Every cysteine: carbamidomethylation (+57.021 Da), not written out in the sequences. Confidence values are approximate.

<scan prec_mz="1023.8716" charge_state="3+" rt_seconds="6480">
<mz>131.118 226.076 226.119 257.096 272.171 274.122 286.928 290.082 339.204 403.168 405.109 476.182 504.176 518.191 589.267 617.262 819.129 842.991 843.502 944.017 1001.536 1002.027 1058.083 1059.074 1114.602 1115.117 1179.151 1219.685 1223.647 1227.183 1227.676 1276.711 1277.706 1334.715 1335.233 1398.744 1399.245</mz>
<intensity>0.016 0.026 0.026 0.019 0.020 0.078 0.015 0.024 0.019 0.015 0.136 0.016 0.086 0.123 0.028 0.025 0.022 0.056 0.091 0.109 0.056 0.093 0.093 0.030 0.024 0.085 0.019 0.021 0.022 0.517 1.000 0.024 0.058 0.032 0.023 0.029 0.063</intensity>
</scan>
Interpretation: ICEDVPQLLDSDISGLSERPITVFLPR
How sure: fairly high
Precursor mass error: +2.5 ppm | Bond coverage: 9 of 26 | Observed mass: 3068.593 Da | Order taken from the database: I1-C2, P6-L8, S11-D12, I13-L25, P26-R27
Labelled peaks: 272.17 is y2 | 842.99 is y15²⁺ | 944.02 is y17²⁺ | 1001.54 is y18²⁺ | 1058.08 is y19²⁺ | 1227.18 is y22²⁺ | 1276.71 is y23²⁺ | 1398.74 is y25²⁺ | 274.12 is b2 | 403.17 is b3 | 518.19 is b4 | 617.26 is b5 | 589.27 is a5 | 339.20 is int. PQL | 405.11 is int. CED | 504.18 is int. CEDV | 1227.68 is y22²⁺ isotope | 1399.25 is y25²⁺ isotope

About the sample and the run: Sample origin: Solanum lycopersicum. The sample: strain: Micro-Tom; material: stamens from 10 mm floral buds. The enzyme used for digestion was trypsin. MS/MS acquired on Q Exactive.